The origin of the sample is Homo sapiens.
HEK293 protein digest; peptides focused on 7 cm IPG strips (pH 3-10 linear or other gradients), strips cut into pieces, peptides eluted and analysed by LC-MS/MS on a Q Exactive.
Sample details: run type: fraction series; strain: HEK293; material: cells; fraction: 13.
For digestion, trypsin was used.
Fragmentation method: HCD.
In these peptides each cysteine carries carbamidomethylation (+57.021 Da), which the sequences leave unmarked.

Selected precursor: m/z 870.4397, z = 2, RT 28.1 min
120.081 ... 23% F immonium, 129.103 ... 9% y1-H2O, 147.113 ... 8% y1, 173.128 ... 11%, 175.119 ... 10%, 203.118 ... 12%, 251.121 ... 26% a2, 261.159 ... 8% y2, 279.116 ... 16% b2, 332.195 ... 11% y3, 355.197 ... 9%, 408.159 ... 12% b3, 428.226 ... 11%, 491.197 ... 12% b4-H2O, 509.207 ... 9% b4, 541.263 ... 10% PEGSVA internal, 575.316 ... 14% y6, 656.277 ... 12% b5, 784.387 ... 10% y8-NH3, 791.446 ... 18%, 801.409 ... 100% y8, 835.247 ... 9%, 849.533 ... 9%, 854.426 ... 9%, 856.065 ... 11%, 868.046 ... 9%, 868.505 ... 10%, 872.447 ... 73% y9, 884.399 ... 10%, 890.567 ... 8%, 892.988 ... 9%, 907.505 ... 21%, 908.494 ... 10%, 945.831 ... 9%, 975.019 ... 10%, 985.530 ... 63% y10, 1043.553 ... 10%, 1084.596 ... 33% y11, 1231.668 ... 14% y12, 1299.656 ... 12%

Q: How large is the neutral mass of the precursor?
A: First m/z − 1.00728, then × 2: 1738.865 Da.

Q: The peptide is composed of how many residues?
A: It contains 16 residues.

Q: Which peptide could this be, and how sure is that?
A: FMQ(deam)TFVLAPEGSVANK [0.99]

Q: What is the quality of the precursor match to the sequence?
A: The expected m/z is 870.4373, making the error +2.8 ppm.

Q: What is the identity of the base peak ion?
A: m/z 801.409: y8, the last 8 residues (PEGSVANK), charge 1+.

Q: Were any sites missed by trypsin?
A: No, none.